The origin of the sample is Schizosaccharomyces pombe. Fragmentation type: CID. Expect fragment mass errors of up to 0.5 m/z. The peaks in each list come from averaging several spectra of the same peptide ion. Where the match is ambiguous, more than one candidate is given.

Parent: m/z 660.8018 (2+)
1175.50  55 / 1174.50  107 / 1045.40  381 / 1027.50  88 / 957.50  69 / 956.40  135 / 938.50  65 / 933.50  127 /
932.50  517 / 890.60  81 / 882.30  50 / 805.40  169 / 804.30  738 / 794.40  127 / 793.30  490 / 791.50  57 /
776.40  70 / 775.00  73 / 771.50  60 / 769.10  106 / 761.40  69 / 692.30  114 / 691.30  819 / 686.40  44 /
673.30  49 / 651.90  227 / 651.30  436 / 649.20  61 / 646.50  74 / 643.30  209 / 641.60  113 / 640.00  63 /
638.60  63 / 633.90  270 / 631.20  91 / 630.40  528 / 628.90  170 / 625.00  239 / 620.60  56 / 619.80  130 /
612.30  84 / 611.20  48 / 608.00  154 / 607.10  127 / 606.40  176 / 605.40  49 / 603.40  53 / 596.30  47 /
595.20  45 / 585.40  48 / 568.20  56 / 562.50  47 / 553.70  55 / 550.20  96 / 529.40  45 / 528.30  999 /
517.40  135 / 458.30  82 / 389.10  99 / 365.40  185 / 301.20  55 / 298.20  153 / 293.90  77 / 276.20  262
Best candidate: DC[+57.0215]LQLYYAM[+15.9949]K [firm]
PTMs: carbamidomethylation on C2 and oxidation on M9
Molecular formula: C58H89N13O18S2
Theoretical neutral mass: 1319.5890 Da
Protein match: Uncharacterized helicase C694.02 (SPAC694.02, Q9P7T8)
Residues whose order the peaks leave open: none
Fragment ions: 276.20 -> b2 or y2-H2O, 365.40 -> y3, 389.10 -> b3, 517.40 -> b4, 528.30 -> y4, 529.40 -> y4 M+1, 603.40 -> y9++, 612.30 -> b5-H2O, 630.40 -> b5, 651.30 -> parent-H2O++, 673.30 -> y5-H2O, 691.30 -> y5, 692.30 -> y5 M+1, 776.40 -> b6-NH3, 793.30 -> b6, 794.40 -> b6 M+1, 804.30 -> y6, 805.40 -> y6 M+1, 932.50 -> y7, 933.50 -> y7 M+1, 938.50 -> b7-H2O, 956.40 -> b7, 957.50 -> b7 M+1, 1027.50 -> b8, 1045.40 -> y8, 1174.50 -> b9, 1175.50 -> b9 M+1